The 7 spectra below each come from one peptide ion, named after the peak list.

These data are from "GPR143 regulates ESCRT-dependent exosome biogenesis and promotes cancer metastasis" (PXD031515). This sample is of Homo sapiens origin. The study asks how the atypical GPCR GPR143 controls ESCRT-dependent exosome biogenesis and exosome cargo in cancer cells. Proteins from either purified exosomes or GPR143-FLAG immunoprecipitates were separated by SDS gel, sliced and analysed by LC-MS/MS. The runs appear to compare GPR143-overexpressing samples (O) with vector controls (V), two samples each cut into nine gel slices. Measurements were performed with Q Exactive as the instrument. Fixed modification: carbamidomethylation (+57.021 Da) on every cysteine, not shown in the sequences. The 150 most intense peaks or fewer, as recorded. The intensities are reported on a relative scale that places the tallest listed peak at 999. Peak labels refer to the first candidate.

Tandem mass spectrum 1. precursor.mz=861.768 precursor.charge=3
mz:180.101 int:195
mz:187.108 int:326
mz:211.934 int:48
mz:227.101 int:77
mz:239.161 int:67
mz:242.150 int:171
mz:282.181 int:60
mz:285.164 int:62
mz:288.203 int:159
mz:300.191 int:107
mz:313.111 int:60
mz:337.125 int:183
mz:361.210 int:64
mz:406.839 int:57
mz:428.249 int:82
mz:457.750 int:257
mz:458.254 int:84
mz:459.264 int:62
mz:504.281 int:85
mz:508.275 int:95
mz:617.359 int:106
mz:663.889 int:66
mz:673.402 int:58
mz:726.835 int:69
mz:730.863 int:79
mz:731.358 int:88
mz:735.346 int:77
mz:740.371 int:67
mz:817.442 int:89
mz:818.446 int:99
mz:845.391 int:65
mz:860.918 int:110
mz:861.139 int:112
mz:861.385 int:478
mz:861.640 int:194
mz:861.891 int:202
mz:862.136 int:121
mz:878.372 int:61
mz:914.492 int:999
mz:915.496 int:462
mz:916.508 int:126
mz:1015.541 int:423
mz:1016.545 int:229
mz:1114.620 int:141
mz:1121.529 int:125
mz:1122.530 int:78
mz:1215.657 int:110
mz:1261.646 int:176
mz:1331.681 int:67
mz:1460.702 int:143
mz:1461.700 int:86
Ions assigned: 288.20 y2+; 504.28 y4+; 617.36 y5+; 817.44 y7+; 914.49 y8+; 457.75 y8++; 1015.54 y9+; 508.28 y9++; 1114.62 y10+; 1215.66 y11+; 187.11 b2+; 300.19 b3+; 428.25 b4+; 282.18 b3-H2O+; 1121.53 b10-NH3+; 242.15 int LQ; 458.25 y8++ isotope; 818.45 y7+ isotope; 915.50 y8+ isotope; 916.51 y8+ 2nd isotope; 1016.55 y9+ isotope; 1122.53 b10-NH3+ isotope
Possible sequences:
#1 SVLQYNSAM[Oxidation]KNDTVTPAELSELR isolated at M+1 (confidence 0.98)
Intensity explained: 58% | Residues whose order the peaks leave open: S1-V2, Y5-D12, A17-E18, S20-E21, L22-R23

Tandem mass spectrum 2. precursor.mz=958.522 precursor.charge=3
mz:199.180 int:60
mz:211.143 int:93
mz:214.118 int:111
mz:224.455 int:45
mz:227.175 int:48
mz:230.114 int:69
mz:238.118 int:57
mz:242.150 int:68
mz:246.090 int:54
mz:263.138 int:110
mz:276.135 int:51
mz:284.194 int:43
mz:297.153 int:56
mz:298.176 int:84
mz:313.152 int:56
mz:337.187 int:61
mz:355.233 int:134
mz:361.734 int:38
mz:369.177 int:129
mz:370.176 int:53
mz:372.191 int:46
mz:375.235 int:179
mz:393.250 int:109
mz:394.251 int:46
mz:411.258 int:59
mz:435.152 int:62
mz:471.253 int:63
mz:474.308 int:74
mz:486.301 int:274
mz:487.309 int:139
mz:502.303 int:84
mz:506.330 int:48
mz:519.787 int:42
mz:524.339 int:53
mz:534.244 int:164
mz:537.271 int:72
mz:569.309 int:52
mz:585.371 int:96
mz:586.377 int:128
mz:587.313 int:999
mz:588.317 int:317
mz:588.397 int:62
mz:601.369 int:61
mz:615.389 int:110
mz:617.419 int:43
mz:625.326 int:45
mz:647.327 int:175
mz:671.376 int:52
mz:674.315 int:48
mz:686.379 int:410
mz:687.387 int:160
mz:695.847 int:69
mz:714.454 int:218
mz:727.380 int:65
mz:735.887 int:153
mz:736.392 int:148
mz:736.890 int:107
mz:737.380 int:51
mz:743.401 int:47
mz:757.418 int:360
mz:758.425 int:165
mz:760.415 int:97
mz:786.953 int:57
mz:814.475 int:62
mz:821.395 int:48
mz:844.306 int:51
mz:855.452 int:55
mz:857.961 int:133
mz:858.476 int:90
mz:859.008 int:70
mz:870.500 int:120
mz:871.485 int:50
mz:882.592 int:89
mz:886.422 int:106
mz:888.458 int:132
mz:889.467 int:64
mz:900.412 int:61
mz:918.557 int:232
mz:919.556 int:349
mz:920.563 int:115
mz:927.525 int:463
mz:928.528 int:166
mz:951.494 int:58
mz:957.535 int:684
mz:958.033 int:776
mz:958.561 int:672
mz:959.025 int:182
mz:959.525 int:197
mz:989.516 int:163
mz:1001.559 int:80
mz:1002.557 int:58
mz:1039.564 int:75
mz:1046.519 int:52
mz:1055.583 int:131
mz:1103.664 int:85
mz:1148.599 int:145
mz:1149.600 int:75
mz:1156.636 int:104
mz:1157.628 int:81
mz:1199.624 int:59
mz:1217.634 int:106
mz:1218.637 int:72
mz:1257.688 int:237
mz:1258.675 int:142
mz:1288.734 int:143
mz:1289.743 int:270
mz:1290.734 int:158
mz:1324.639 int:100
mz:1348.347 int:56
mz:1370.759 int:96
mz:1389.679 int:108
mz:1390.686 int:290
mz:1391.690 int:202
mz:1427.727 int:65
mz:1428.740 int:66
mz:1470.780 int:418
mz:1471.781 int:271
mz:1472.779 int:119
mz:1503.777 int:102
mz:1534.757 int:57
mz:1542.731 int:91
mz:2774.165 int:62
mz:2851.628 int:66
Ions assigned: 375.24 y3+; 587.31 y5+; 686.38 y6+; 757.42 y7+; 870.50 y8+; 927.53 y9+; 1055.58 y10+; 1156.64 y11+; 1257.69 y12+; 1370.76 y13+; 227.18 b2+; 355.23 b3+; 502.30 b4+; 615.39 b5+; 714.45 b6+; 1001.56 b9+; 1148.60 b10+; 569.31 y5-H2O+; 519.79 y10-NH3++; 199.18 a2+; 474.31 a4+; 242.15 int GLA; 284.19 int LAV; 435.15 int DTAM[Oxidation]; 588.32 y5+ isotope; 687.39 y6+ isotope; 758.43 y7+ isotope; 928.53 y9+ isotope; 1002.56 b9+ isotope; 1149.60 b10+ isotope; 1157.63 y11+ isotope; 1258.68 y12+ isotope
Possible sequences:
#1 LLQFLVDTAM[Oxidation]PASVITTQGLAVPDTVR isolated at M+1 (confidence 0.99)
Intensity explained: 33% | Residues whose order the peaks leave open: D7-A9, P11-V14, P23-D24, T25-R27

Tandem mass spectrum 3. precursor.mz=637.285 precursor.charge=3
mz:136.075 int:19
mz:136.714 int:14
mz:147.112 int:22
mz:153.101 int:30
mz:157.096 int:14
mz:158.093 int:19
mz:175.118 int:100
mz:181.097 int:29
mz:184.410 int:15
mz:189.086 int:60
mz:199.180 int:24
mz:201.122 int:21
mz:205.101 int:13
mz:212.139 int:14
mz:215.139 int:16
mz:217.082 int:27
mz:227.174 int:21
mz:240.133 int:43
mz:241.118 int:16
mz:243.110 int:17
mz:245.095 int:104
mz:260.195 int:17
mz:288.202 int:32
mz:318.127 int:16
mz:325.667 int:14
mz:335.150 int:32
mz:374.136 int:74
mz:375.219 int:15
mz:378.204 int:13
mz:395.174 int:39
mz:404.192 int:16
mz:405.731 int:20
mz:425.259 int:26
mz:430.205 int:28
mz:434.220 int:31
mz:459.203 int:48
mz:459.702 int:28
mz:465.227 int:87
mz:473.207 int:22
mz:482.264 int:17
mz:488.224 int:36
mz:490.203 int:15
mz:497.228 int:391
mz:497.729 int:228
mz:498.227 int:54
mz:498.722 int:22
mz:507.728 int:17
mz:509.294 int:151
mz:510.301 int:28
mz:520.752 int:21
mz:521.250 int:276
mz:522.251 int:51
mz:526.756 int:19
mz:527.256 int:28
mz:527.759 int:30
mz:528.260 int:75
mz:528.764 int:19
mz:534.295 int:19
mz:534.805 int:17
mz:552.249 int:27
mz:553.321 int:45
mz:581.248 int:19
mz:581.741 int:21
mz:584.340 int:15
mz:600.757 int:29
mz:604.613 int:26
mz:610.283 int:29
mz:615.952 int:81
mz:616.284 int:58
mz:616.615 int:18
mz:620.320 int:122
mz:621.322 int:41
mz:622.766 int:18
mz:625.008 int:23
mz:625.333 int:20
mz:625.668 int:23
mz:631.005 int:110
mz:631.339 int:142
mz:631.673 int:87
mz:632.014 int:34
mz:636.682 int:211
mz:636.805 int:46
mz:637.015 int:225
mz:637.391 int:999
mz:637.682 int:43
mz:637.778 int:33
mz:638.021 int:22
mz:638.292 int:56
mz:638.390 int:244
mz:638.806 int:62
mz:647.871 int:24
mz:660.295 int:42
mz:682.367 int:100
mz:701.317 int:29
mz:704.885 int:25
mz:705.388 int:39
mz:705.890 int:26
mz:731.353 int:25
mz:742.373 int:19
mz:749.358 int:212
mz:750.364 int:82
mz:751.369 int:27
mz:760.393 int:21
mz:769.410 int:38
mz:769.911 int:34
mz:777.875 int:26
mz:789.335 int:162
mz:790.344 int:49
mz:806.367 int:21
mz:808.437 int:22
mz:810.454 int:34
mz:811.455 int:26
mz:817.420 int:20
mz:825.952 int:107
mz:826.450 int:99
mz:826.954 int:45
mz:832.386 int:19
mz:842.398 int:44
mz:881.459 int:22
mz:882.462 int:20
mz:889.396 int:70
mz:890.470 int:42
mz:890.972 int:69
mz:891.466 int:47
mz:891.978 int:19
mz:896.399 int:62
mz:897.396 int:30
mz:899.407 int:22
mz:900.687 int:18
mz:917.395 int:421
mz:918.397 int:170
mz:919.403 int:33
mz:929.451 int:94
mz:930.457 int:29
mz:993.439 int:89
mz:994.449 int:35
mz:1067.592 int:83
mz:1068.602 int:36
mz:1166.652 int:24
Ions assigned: 175.12 y1+; 335.15 y2+; 434.22 y3+; 521.25 y4+; 620.32 y5+; 749.36 y6+; 896.40 y7+; 993.44 y8+; 497.23 y8++; 217.08 b2+; 430.21 b4+; 660.30 b6+; 789.34 b7+; 395.17 b7++; 917.40 b8+; 459.20 b8++; 507.73 b9++; 581.25 b10++; 158.09 y1-NH3+; 318.13 y2-NH3+; 731.35 y6-H2O+; 929.45 y8-CH4SO+; 465.23 y8-CH4SO++; 488.22 y8-H2O++; 552.25 y9-H2O++; 889.40 y15-NH3++; 498.72 b9-H2O++; 189.09 a2+; 615.95 p-CH4SO+++; 245.10 int PM[Oxidation]; 374.14 int PM[Oxidation]E; 473.21 int PM[Oxidation]EV; 459.70 b8++ isotope; 497.73 y8++ isotope; 498.23 y8++ 2nd isotope; 522.25 y4+ isotope; 581.74 b10++ isotope; 616.28 p-CH4SO+++ isotope; 616.62 p-CH4SO+++ 2nd isotope; 621.32 y5+ isotope; 750.36 y6+ isotope; 751.37 y6+ 2nd isotope; 790.34 b7+ isotope; 897.40 y7+ isotope; 918.40 b8+ isotope; 919.40 b8+ 2nd isotope; 930.46 y8-CH4SO+ isotope; 994.45 y8+ isotope
Possible sequences:
#1 DTGRTEEQPM[Oxidation]EVSVCR (confidence 0.99)
Intensity explained: 45% | Residues whose order the peaks leave open: D1-T2, G3-R4, T5-E6

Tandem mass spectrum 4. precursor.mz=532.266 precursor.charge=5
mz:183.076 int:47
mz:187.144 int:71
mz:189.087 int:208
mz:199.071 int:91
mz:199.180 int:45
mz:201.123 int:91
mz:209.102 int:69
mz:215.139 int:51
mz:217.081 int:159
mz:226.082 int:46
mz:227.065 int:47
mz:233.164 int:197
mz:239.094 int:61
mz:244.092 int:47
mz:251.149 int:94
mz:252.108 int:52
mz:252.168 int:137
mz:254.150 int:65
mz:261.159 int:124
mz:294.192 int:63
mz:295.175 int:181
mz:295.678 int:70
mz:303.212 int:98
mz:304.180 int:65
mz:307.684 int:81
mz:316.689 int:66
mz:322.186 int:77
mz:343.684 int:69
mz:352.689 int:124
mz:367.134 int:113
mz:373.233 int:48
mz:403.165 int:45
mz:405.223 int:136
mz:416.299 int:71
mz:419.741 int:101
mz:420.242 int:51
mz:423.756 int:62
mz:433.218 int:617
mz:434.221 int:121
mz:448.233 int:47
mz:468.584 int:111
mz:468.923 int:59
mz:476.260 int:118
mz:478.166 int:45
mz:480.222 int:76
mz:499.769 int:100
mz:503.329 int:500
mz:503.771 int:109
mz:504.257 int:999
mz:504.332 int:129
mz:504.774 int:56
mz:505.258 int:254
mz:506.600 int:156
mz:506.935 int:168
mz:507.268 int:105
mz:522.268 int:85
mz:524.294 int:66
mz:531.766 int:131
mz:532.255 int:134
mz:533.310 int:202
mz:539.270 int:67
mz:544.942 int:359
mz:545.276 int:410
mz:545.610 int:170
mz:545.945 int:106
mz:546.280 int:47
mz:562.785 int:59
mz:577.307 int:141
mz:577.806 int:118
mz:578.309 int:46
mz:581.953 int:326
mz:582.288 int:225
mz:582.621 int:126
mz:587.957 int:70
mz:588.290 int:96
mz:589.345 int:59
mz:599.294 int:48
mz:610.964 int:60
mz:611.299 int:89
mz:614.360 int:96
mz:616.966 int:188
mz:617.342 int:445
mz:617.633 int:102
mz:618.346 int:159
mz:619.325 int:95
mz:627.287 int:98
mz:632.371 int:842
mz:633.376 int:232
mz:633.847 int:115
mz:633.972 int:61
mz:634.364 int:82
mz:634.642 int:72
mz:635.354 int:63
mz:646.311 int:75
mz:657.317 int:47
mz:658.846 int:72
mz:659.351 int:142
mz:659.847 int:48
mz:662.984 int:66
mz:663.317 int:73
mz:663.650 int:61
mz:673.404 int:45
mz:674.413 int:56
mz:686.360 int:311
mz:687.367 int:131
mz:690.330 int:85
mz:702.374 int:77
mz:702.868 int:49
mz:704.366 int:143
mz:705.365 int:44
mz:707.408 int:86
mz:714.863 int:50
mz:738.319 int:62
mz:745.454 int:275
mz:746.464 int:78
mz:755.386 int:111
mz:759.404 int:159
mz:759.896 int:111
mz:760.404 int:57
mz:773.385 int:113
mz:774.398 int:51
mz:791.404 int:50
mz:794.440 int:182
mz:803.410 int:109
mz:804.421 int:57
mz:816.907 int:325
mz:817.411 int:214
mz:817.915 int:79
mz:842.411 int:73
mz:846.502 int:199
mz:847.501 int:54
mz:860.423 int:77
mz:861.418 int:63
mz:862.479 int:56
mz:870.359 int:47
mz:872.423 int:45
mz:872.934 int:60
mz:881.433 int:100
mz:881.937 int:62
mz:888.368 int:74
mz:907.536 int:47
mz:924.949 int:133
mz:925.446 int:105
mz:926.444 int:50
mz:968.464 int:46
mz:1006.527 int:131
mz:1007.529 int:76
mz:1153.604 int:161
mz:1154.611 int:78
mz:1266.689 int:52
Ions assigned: 303.21 y2+; 416.30 y3+; 503.33 y4+; 252.17 y4++; 632.37 y5+; 316.69 y5++; 745.45 y6+; 373.23 y6++; 846.50 y7+; 423.76 y7++; 1006.53 y8+; 503.77 y8++; 1153.60 y9+; 577.31 y9++; 1266.69 y10+; 633.85 y10++; 702.37 y11++; 468.58 y11+++; 759.40 y13++; 506.60 y13+++; 816.91 y14++; 544.94 y14+++; 881.43 y15++; 587.96 y15+++; 924.95 y16++; 616.97 y16+++; 968.46 y17++; 522.27 b5+; 635.35 b6+; 614.36 y5-H2O+; 307.68 y5-H2O++; 872.42 y15-H2O++; 183.08 b2-H2O+; 433.22 b4-H2O+; 504.26 b5-H2O+; 617.34 b6-H2O+; 704.37 b7-H2O+; 352.69 b7-H2O++; 791.40 b8-H2O+; 187.14 int TL-CO; 189.09 int SE-CO; 199.07 int SE-H2O; 201.12 int LS; 209.10 int HA; 215.14 int TL; 217.08 int SE; 233.16 int IF-CO; 251.15 int IH; 252.11 int GGH; 261.16 int IF; 322.19 int AIH; 367.13 int DGGH; 434.22 b4-H2O+ isotope; 468.92 y11+++ isotope; 504.33 y4+ isotope; 505.26 b5-H2O+ isotope; 506.94 y13+++ isotope; 507.27 y13+++ 2nd isotope; 545.28 y14+++ isotope; 545.61 y14+++ 2nd isotope; 545.95 y14+++ 3rd isotope; 577.81 y9++ isotope; 578.31 y9++ 2nd isotope; 588.29 y15+++ isotope; 618.35 b6-H2O+ isotope; 633.38 y5+ isotope; 702.87 y11++ isotope; 705.37 b7-H2O+ isotope; 746.46 y6+ isotope; 759.90 y13++ isotope; 760.40 y13++ 2nd isotope; 817.41 y14++ isotope; 817.92 y14++ 2nd isotope; 847.50 y7+ isotope; 872.93 y15-H2O++ isotope; 881.94 y15++ isotope; 925.45 y16++ isotope; 1007.53 y8+ isotope; 1154.61 y9+ isotope
Possible sequences:
#1 EAIHALSSSEDGGHIFCTLESLKR (confidence 0.99)
Intensity explained: 66% | Residues whose order the peaks leave open: E1-A5, K23-R24

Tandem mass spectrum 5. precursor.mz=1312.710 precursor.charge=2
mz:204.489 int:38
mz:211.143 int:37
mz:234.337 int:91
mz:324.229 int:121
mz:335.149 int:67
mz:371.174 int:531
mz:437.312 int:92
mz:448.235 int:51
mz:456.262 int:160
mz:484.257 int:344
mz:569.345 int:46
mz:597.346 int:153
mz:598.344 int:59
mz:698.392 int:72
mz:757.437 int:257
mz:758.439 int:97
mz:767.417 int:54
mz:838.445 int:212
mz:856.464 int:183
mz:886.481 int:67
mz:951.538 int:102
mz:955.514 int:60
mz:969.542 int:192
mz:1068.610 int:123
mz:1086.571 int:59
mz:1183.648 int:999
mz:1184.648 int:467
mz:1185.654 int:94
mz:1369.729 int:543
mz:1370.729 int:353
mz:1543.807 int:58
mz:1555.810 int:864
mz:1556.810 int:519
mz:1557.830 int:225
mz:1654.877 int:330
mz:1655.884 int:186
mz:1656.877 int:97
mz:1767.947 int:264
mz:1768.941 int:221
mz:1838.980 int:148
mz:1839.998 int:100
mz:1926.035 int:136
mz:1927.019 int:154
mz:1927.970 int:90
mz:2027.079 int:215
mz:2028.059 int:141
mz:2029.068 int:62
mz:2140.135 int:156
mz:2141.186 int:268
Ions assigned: 335.15 y2+; 448.24 y3+; 757.44 y6+; 886.48 y7+; 1183.65 y10+; 1369.73 y11+; 1555.81 y12+; 1654.88 y13+; 1767.95 y14+; 1838.98 y15+; 1926.04 y16+; 2027.08 y17+; 2140.14 y18+; 371.17 b3+; 484.26 b4+; 597.35 b5+; 698.39 b6+; 856.46 b8+; 969.54 b9+; 1068.61 b10+; 767.42 b7-H2O+; 838.45 b8-H2O+; 951.54 b9-H2O+; 456.26 a4+; 569.35 a5+; 211.14 int PL; 324.23 int PLI; 437.31 int PLIL; 598.34 b5+ isotope; 758.44 y6+ isotope; 1184.65 y10+ isotope; 1185.65 y10+ 2nd isotope; 1370.73 y11+ isotope; 1556.81 y12+ isotope; 1557.83 y12+ 2nd isotope; 1655.88 y13+ isotope; 1656.88 y13+ 2nd isotope; 1768.94 y14+ isotope; 1840.00 y15+ isotope; 1927.02 y16+ isotope; 2028.06 y17+ isotope; 2029.07 y17+ 2nd isotope
Possible sequences:
#1 CPLILTSALVWWPSLEPVLLCR isolated at M+1 (confidence 0.99)
Intensity explained: 93% | Residues whose order the peaks leave open: C1-L3, P13-L15, P17-L19, C21-R22

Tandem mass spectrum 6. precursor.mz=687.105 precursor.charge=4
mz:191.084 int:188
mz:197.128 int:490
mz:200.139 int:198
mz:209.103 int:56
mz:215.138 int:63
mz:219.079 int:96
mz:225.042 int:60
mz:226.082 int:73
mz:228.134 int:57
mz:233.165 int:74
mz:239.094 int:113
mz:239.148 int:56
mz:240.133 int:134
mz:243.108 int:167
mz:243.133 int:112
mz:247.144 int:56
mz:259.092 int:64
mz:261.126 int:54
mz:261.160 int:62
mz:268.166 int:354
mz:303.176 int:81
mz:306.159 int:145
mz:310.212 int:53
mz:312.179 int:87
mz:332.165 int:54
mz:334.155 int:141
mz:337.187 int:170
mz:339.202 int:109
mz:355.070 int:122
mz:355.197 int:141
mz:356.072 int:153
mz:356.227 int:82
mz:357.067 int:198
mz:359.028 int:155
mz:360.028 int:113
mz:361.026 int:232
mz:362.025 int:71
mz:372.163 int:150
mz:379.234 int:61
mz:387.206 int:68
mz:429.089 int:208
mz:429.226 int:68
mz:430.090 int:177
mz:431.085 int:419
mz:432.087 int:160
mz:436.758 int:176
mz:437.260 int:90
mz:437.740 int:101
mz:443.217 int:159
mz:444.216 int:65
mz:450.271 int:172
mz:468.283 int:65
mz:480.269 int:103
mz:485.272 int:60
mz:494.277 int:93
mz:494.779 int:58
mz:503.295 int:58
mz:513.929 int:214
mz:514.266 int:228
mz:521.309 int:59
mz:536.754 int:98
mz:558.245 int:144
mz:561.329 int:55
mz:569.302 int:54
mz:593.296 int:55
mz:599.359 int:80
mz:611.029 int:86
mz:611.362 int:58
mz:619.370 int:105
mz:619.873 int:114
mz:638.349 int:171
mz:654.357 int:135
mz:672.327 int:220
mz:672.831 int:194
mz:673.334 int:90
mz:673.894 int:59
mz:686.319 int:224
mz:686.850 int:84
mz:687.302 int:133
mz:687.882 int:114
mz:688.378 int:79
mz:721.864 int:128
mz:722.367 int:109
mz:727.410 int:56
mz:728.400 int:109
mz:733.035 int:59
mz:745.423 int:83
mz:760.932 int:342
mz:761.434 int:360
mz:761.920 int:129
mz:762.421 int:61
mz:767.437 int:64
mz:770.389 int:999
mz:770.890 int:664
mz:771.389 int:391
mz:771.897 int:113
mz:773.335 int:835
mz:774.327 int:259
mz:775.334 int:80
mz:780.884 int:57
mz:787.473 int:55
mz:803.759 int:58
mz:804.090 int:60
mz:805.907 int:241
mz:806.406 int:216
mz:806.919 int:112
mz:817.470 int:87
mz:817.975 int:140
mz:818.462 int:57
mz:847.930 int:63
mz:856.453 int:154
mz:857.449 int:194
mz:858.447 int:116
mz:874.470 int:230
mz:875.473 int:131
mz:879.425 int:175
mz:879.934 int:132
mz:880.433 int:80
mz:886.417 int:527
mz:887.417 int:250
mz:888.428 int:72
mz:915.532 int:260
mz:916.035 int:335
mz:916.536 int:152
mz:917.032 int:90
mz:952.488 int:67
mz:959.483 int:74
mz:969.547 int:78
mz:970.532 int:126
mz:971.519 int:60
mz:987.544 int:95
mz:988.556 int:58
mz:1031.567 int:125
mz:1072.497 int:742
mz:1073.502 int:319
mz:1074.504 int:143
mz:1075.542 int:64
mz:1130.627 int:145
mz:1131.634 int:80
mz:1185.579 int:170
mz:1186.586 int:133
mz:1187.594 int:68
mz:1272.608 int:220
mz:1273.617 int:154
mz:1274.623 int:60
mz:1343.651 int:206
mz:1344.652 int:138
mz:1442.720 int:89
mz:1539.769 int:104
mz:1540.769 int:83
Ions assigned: 312.18 y2+; 443.22 y3+; 558.25 y4+; 773.34 y6+; 886.42 y7+; 1072.50 y8+; 536.75 y8++; 1185.58 y9+; 593.30 y9++; 1272.61 y10+; 1343.65 y11+; 672.33 y11++; 1442.72 y12+; 721.86 y12++; 1539.77 y13+; 770.39 y13++; 513.93 y13+++; 805.91 y14++; 879.43 y15++; 356.23 b3+; 503.30 b4+; 745.42 b6+; 874.47 b7+; 437.74 b7++; 987.54 b8+; 494.28 b8++; 239.15 b2-H2O+; 240.13 b2-NH3+; 339.20 b3-NH3+; 599.36 b5-NH3+; 727.41 b6-H2O+; 728.40 b6-NH3+; 856.45 b7-H2O+; 429.23 b7-NH3++; 969.55 b8-H2O+; 970.53 b8-NH3+; 686.85 p++++; 191.08 int M[Oxidation]A-CO; 197.13 int PV; 215.14 int LE-CO; 219.08 int M[Oxidation]A; 233.17 int FL-CO; 243.13 int LE; 247.14 int VF; 259.09 int EE; 261.13 int LM[Oxidation]; 261.16 int FL; 268.17 int APV; 332.17 int LM[Oxidation]A; 355.20 int PVAS; 387.21 int SIW; 468.28 int PVASI; 654.36 int PVASIW; 444.22 y3+ isotope; 494.78 b8++ isotope; 514.27 y13+++ isotope; 672.83 y11++ isotope; 673.33 y11++ 2nd isotope; 722.37 y12++ isotope; 770.89 y13++ isotope; 771.39 y13++ 2nd isotope; 771.90 y13++ 3rd isotope; 774.33 y6+ isotope; 775.33 y6+ 2nd isotope; 806.41 y14++ isotope; 806.92 y14++ 2nd isotope; 857.45 b7-H2O+ isotope; 858.45 b7-H2O+ 2nd isotope; 875.47 b7+ isotope; 879.93 y15++ isotope; 880.43 y15++ 2nd isotope; 887.42 y7+ isotope; 888.43 y7+ 2nd isotope; 988.56 b8+ isotope; 1073.50 y8+ isotope; 1074.50 y8+ 2nd isotope; 1186.59 y9+ isotope; 1187.59 y9+ 2nd isotope; 1273.62 y10+ isotope; 1274.62 y10+ 2nd isotope; 1344.65 y11+ isotope; 1540.77 y13+ isotope
Possible sequences:
#1 QKVFLEELM[Oxidation]APVASIWLSQDMHR isolated at M+1 (confidence 0.99)
Intensity explained: 62% | Residues whose order the peaks leave open: Q1-V3, L5-E6, S18-Q19, H22-R23

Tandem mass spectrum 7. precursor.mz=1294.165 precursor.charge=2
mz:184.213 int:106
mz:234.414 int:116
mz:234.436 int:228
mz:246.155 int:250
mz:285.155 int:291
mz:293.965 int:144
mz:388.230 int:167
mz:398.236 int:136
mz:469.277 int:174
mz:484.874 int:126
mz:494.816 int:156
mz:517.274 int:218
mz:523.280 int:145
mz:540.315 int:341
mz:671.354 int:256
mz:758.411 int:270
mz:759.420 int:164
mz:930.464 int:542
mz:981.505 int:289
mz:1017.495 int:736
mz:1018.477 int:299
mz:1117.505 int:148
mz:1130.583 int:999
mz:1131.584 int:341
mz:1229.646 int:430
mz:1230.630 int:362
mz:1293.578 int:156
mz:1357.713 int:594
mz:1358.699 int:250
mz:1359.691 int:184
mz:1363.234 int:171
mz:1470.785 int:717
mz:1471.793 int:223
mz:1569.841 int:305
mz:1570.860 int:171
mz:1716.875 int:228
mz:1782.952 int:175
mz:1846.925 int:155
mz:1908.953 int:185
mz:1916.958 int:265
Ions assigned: 246.16 y2+; 388.23 y4+; 517.27 y5+; 758.41 y7+; 930.46 y9+; 1017.50 y10+; 1130.58 y11+; 1229.65 y12+; 1357.71 y13+; 1470.79 y14+; 1569.84 y15+; 1716.88 y16+; 1916.96 y18+; 285.16 b3+; 398.24 b4+; 469.28 b5+; 540.32 b6+; 671.35 b7+; 1018.48 b10+; 1230.63 b12+; 1358.70 b13+; 523.28 b6-NH3+; 759.42 y7+ isotope; 1131.58 y11+ isotope; 1359.69 b13+ isotope; 1471.79 y14+ isotope; 1570.86 y15+ isotope
Possible sequences:
#1 NAVLAAMAEM[Oxidation]VLQVLSGDQLEAAAR (confidence 0.98)
Intensity explained: 81% | Residues whose order the peaks leave open: N1-V3, A8-E9, G17-D18, Q19-L20, A24-R25